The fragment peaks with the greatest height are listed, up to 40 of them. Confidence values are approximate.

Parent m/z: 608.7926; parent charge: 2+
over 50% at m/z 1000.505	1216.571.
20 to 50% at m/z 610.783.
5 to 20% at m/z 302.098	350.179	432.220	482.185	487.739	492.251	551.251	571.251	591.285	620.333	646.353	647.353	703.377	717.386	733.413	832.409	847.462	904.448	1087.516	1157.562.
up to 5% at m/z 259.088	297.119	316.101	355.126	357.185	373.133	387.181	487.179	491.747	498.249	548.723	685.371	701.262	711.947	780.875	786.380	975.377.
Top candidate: unknown
Observed mass: 1215.571 Da

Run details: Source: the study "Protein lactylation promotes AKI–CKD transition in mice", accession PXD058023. The sample was taken from Mus musculus. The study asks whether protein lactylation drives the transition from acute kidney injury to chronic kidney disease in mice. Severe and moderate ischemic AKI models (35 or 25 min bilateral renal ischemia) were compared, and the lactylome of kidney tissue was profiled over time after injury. Experimental condition: material: kidney. Cleaved with trypsin. Note that the instrument was timsTOF Pro. Fragments with a clear isotope pattern were recalculated as singly charged ions.